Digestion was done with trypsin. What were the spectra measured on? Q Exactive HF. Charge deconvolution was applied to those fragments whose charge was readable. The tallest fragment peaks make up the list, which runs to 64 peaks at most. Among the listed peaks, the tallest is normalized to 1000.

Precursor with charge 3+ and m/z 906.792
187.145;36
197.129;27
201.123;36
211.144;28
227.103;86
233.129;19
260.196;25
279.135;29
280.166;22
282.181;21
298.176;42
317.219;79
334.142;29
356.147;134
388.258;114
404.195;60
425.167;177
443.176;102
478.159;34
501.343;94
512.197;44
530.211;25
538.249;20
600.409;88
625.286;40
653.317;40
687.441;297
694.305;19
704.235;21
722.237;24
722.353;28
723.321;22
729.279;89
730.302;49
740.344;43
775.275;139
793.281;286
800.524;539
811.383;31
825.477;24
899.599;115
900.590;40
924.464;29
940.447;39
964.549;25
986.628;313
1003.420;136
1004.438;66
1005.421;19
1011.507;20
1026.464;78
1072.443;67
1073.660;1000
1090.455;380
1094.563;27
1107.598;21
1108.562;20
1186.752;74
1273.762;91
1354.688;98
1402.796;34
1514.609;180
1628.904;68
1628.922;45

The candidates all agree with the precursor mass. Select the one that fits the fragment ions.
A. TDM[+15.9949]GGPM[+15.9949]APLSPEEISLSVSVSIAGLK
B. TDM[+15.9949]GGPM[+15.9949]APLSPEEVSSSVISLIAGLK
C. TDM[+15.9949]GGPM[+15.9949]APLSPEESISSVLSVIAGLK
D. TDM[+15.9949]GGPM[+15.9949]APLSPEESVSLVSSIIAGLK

(C)

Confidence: 99%
Fragment matches:
260.20: y2
317.22: y3
388.26: y4
501.34: y5
600.41: y6
687.44: y7
800.52: y8
899.60: y9
986.63: y10
1073.66: y11
1186.75: y12
1273.76: y13
1402.80: y14
1628.90: y16
478.16: b5
722.24: b7
793.28: b8
1003.42: b10
1090.46: b11
704.24: b7-18
775.28: b8-18
1072.44: b11-18
1514.61: b15-18
201.12: int LS
211.14: int PL
227.10: int PE
280.17: int PLS-18
282.18: int APL
298.18: int PLS
356.15: int PEE
443.18: int SPEE
653.32: int PLSPEE